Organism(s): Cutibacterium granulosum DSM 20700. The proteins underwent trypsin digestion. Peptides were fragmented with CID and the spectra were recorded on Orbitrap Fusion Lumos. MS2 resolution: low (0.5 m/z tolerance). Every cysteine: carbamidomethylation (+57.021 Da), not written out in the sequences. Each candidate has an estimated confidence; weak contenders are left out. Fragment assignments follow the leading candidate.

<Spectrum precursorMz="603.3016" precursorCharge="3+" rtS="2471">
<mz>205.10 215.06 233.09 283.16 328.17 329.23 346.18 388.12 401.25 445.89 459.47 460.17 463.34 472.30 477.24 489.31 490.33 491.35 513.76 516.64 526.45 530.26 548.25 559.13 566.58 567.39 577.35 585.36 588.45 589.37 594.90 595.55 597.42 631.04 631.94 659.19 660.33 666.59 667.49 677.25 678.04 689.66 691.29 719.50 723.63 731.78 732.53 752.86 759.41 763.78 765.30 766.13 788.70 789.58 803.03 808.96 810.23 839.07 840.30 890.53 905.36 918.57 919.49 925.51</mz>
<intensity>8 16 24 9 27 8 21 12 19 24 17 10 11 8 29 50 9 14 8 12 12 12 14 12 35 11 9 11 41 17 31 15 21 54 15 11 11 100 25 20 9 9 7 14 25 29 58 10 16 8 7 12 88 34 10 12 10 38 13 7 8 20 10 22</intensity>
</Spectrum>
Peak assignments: y(8) at 918.57, y(10)++ at 566.58, y(11)++ at 631.04, y(12)++ at 666.59, y(13)++ at 731.78, y(14)++ at 788.70, y(15)++ at 839.07, b(2) at 233.09, b(3) at 346.18, b(4) at 477.24, b(5) at 548.25, b(6) at 677.25, b(8) at 890.53, b(8)++ at 445.89, y(6)-NH3 at 691.29, b(2)-H2O at 215.06, b(3)-H2O at 328.17, b(5)-H2O at 530.26, a(2) at 205.10, p-H2O+++ at 597.42, y(8) M+1 at 919.49
Sequences that fit:
  MTLMAEGRPIIEM(+15.99)GSR - 0.99
Calculated mass: 1806.8790 Da; Precursor mass error: +2.2 ppm; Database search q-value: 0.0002; Stretches of unproven order: G7-R8, P9-R16